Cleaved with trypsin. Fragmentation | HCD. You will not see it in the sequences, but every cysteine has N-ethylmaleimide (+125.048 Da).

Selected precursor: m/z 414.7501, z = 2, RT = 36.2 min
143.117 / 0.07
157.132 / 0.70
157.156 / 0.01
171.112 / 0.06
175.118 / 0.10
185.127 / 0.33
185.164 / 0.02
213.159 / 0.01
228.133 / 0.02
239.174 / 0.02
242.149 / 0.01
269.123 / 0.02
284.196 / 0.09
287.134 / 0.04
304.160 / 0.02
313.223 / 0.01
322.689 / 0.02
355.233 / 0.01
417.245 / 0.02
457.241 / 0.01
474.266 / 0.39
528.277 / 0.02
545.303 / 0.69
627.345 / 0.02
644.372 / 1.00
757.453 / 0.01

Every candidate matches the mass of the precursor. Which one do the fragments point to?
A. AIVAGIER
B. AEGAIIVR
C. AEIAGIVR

The peptide is AIVAGIER (A).

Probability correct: 99%
Assigned peaks:
  143.117 internal VA-CO
  157.132 a2
  171.112 internal VA
  175.118 y1
  185.127 b2
  185.164 internal IV-CO
  213.159 internal IV
  228.133 internal VAG
  242.149 internal AGI
  284.196 b3
  287.134 y2-NH3
  304.160 y2
  322.689 y6(2+)
  355.233 b4
  417.245 y3
  457.241 y4-NH3
  474.266 y4
  528.277 y5-NH3
  545.303 y5
  627.345 y6-NH3
  644.372 y6
  757.453 y7